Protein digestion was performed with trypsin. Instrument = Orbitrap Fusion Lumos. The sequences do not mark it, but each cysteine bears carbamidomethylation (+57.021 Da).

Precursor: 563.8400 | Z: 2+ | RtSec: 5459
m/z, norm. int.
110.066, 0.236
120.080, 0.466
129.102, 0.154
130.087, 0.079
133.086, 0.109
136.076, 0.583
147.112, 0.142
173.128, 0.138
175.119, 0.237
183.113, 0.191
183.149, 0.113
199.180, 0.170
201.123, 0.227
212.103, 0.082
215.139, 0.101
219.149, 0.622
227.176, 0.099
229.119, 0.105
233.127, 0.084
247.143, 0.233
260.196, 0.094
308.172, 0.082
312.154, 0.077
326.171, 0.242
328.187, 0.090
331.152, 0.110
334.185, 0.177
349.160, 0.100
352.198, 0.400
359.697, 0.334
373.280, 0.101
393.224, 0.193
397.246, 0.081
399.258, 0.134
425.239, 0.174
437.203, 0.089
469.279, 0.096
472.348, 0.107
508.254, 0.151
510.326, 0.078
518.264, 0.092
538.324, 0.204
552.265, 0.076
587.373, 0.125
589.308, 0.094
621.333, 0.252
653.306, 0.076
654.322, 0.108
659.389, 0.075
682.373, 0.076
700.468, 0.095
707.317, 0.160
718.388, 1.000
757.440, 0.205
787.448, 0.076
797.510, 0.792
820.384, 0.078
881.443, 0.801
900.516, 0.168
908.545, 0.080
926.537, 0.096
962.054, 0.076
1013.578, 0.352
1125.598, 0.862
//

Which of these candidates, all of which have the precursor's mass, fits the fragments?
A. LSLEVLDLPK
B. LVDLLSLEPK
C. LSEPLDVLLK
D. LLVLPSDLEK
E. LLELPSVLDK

It's C: LSEPLDVLLK. In terms of matched b and y ions, the counts are 3 for A, 3 for B, 9 for C, 4 for D and 4 for E.

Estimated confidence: firm, 99%
Annotation:
| m/z | ion |
|---|---|
| 129.102 | y1-H2O |
| 130.087 | y1-NH3 |
| 147.112 | y1 |
| 173.128 | a2 |
| 183.113 | b2-H2O |
| 201.123 | b2 |
| 260.196 | y2 |
| 312.154 | b3-H2O |
| 326.171 | internal PLD |
| 328.187 | internal LDV |
| 373.280 | y3 |
| 399.258 | y7++ |
| 425.239 | internal PLDV |
| 472.348 | y4 |
| 538.324 | internal PLDVL |
| 587.373 | y5 |
| 797.510 | y7 |
| 908.545 | y8-H2O |
| 1013.578 | y9 |